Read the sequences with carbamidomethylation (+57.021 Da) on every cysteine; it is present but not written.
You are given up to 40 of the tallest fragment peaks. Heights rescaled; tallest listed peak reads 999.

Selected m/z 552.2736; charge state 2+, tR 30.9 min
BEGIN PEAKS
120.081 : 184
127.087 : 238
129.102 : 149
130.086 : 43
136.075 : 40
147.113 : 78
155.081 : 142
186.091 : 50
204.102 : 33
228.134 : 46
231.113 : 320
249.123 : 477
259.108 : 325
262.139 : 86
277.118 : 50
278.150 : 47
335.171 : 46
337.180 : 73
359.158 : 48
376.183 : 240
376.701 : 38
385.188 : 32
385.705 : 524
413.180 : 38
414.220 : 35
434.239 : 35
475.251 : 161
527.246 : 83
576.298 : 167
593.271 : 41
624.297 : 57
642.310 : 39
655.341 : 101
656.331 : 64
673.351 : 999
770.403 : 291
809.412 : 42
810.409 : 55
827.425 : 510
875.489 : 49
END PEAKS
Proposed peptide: EFGPPTVNDK - firm, 99%
Modifications: none
Matched intensity: 86%
Backbone bonds with an ion: 8 of 9
Protein: Multiple inositol polyphosphate phosphatase 1 (MINPP1, Q9UNW1)
Residues: 215-224
Precursor neutral mass: 1102.533 Da
Order not fixed by the main ion series: E1-F2
Assigned peaks:
673.351 y6
385.705 y7(2+)
827.425 y8
249.123 a2
259.108 b2-H2O
770.403 y7
376.183 y3
127.087 internal-GP-CO
120.081 F immonium
576.298 y5
475.251 y4
129.102 y1-H2O
155.081 internal-GP
655.341 y6-H2O
262.139 y2
527.246 internal-PTVND
147.113 y1
337.180 y6(2+)
656.331 y6-NH3
624.297 internal-PPTVND
277.118 b2
359.158 y3-NH3
130.086 y1-NH3
809.412 y8-H2O
413.180 b4-H2O
376.701 y7-H2O(2+)
414.220 y8(2+)

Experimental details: The origin of the sample is Homo sapiens. Frag. method: HCD.